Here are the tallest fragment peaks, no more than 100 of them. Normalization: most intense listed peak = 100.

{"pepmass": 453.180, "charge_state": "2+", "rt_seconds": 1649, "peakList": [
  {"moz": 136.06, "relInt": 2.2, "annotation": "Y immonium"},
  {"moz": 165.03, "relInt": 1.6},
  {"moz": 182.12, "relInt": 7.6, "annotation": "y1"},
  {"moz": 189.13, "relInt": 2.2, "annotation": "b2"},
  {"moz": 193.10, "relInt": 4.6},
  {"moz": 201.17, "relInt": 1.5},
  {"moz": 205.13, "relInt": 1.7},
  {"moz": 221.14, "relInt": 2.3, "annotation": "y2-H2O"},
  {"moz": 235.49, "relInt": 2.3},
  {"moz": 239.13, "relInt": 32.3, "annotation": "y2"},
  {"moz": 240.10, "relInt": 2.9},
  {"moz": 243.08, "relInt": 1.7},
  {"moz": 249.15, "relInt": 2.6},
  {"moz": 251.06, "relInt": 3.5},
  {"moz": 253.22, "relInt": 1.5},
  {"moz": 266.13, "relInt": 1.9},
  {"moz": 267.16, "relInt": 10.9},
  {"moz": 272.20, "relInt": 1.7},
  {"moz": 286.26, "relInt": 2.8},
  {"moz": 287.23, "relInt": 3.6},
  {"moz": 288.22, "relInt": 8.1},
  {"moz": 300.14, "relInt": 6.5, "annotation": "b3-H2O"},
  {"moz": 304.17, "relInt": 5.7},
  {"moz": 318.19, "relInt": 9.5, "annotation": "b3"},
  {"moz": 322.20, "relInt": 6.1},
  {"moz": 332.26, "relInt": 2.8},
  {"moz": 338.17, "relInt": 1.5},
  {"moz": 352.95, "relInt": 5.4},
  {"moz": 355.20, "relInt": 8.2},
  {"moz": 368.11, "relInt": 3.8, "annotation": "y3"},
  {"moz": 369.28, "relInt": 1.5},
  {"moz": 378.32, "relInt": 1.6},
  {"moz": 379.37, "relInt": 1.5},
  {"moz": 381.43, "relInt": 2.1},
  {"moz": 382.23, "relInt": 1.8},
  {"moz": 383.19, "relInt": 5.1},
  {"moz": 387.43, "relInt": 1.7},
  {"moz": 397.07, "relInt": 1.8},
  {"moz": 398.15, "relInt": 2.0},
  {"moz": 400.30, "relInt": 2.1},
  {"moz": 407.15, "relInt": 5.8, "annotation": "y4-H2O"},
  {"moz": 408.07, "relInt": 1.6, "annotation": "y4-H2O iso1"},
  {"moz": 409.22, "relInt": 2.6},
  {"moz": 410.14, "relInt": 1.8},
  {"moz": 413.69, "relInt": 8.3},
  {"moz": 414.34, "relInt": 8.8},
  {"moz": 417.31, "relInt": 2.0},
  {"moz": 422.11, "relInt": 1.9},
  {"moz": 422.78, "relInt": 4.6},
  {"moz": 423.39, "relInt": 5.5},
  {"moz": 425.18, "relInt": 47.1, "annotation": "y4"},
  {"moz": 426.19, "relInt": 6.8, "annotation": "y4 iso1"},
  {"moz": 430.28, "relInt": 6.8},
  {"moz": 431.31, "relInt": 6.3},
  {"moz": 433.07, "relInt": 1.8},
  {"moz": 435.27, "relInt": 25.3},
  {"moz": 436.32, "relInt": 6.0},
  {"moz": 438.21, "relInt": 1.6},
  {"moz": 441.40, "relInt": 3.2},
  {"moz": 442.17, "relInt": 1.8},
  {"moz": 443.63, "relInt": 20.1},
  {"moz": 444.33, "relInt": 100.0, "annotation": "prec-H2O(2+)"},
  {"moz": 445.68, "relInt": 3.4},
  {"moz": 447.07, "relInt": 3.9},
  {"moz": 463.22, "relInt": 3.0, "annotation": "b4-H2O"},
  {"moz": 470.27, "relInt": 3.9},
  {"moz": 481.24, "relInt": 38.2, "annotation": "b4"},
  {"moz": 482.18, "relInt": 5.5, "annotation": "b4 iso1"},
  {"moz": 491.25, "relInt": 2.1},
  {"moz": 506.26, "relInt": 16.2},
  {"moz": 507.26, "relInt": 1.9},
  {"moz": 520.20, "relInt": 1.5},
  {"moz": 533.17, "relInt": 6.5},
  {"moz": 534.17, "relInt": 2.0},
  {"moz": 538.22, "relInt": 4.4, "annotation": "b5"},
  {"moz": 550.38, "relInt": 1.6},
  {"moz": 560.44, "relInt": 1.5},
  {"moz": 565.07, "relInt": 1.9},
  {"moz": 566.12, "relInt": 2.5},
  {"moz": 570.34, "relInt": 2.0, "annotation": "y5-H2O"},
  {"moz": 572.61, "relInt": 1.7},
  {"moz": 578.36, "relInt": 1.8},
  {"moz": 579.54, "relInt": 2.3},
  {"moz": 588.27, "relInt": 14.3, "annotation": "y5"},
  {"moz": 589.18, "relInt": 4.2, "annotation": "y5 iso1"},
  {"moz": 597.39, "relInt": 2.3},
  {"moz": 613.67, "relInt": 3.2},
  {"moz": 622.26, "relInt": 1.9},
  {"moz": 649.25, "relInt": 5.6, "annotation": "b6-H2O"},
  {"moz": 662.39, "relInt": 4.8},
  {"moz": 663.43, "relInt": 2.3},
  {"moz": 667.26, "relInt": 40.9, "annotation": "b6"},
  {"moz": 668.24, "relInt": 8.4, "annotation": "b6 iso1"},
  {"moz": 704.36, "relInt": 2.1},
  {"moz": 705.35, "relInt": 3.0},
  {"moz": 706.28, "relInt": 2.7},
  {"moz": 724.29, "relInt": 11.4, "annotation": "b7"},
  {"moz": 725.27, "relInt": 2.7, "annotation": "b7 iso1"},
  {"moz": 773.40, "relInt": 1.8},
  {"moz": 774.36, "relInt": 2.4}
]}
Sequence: STEYGEGY
Probability: 99%
PTMs: none
Theoretical neutral mass: 904.3450 Da
Bond coverage: 6 of 7
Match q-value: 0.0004
From protein: Uromodulin (UMOD, P07911)
Neutral mass: 904.345 Da

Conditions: The sample was sourced from Homo sapiens. Experimental condition: method: Orbitrap Fusion Lumos, chymotrypsin digest, CID. Peptides were produced with chymotrypsin as the protease. Fragmentation method: CID. Low-resolution MS/MS; allow 0.5 m/z on fragment masses.